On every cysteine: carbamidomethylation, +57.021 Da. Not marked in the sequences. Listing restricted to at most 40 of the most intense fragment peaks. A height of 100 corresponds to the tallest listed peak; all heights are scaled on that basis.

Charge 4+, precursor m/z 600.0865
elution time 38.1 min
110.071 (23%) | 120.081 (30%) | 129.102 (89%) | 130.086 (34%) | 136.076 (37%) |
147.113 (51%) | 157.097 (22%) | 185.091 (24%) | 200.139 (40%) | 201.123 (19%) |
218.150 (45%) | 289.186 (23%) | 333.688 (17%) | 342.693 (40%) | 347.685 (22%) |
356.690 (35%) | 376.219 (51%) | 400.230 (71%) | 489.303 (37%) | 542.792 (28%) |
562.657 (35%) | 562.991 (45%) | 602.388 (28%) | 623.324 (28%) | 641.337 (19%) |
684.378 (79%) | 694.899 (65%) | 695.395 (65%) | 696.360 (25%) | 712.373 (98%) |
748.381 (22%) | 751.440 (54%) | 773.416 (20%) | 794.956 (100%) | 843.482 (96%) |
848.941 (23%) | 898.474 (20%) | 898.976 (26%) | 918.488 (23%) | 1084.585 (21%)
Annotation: y_1-H2O (129.102), y_1-NH3 (130.086), Y immonium (136.076), y_1 (147.113), internal PS-CO (157.097), internal PS (185.091), y_2-H2O (200.139), y_2-NH3 (201.123), y_2 (218.150), y_3 (289.186), b_7-H2O²⁺ (347.685), b_7²⁺ (356.690), y_4 (376.219), b_3 (400.230), y_5 (489.303), y_16³⁺ (562.657), y_16³⁺ M+1 (562.991), y_6 (602.388), b_6-H2O (623.324), b_6 (641.337), a_7 (684.378), y_13²⁺ (694.899), y_13²⁺ M+1 (695.395), b_7 (712.373), y_14²⁺ (751.440), y_15²⁺ (794.956), y_16²⁺ (843.482), b_16²⁺ (848.941), b_17²⁺ (898.474), b_17²⁺ M+1 (898.976)
Proposed peptides:
1. KRDPGSAPSLGDRVPYVIISAAK (prob. 0.99)
Formula: C106H177N31O32
Theoretical neutral mass: 2396.3176 Da
Intensity explained: 85%
Backbone bonds with an ion: 13 of 22
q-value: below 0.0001
Protein: DNA polymerase delta catalytic subunit (POLD1, P28340)
Location: 909-931
Species: Homo sapiens

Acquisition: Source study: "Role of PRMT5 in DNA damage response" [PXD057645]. Taxonomy: Homo sapiens. Recorded for this sample: treatment: untreated. The protease used was trypsin. Acquisition details: instrument Orbitrap Exploris 240, fragmentation HCD.